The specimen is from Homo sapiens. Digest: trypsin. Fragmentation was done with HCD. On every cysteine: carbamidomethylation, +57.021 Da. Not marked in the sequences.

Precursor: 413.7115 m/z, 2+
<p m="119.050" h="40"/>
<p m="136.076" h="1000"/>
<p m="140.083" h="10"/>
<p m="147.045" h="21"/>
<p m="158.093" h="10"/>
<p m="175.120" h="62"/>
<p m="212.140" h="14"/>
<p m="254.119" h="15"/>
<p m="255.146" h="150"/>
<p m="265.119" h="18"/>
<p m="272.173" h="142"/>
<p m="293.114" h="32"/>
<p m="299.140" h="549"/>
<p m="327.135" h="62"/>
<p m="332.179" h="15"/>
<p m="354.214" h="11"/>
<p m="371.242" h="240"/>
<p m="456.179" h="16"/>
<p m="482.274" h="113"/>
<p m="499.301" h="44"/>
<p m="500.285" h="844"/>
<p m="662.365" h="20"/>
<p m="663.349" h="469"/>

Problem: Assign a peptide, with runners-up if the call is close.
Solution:
#1 YYQ(deam)VPR, probability 0.99

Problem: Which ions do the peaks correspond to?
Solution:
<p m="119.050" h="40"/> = ?
<p m="136.076" h="1000"/> = Y immonium
<p m="140.083" h="10"/> = ?
<p m="147.045" h="21"/> = ?
<p m="158.093" h="10"/> = y1-NH3
<p m="175.120" h="62"/> = y1
<p m="212.140" h="14"/> = ?
<p m="254.119" h="15"/> = ?
<p m="255.146" h="150"/> = y2-NH3
<p m="265.119" h="18"/> = int(YQ(deam)-CO)
<p m="272.173" h="142"/> = y2
<p m="293.114" h="32"/> = int(YQ(deam))
<p m="299.140" h="549"/> = a2
<p m="327.135" h="62"/> = b2
<p m="332.179" h="15"/> = y5++
<p m="354.214" h="11"/> = y3-NH3
<p m="371.242" h="240"/> = y3
<p m="456.179" h="16"/> = b3
<p m="482.274" h="113"/> = y4-H2O
<p m="499.301" h="44"/> = ?
<p m="500.285" h="844"/> = y4
<p m="662.365" h="20"/> = ?
<p m="663.349" h="469"/> = y5

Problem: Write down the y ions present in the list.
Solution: y1, y2, y3, y4 and y5.

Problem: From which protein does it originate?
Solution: Guanylate-binding protein 2 (GBP2, P32456), residues 445 to 450.